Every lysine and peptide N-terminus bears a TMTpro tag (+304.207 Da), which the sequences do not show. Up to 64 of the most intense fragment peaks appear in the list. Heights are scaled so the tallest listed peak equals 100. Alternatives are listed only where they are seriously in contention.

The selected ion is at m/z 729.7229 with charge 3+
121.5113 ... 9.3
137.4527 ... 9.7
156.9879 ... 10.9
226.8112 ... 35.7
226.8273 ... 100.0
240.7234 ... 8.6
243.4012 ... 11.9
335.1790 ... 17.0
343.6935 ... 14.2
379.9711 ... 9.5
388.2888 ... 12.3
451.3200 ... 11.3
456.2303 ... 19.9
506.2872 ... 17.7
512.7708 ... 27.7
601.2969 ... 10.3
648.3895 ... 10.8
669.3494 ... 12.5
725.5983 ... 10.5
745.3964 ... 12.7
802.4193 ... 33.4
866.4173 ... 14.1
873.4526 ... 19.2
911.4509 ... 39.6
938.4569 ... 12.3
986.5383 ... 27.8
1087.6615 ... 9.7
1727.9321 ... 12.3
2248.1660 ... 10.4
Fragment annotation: 866.4173 y(7)+; 506.2872 b(2)+; 669.3494 b(3)+; 911.4509 b(5)+; 802.4193 y(7)-CH4SO+; 873.4526 y(8)-CH4SO+; 986.5383 y(9)-CH4SO+
Rank 1: SNYQNLLIAPVNM[Oxidation]FSR
Est. probability: 0.90
PTMs: oxidation on M13; Molecular formula: C91[13C]7H156N24[15N]2O28S; Precursor mass error: -0.5 ppm; Backbone bonds with an ion: 4 of 15; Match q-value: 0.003; Source protein: Polyphosphate kinase (ppk, Q6MP55); Protein positions: 522-537; Order not fixed by the main ion series: S1-N2, Q4-N5, L6-A9, P10-R16

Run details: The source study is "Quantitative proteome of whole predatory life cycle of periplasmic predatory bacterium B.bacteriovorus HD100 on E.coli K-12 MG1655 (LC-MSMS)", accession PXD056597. Species: Bdellovibrio bacteriovorus HD100. The sample: strain: HD100 and K-12 MG1655; material: cell pellet; genotype: wild type; medium: Ca/HEPES buffer. Digestion of the proteins employed trypsin. Spectrometer: Orbitrap Fusion Lumos.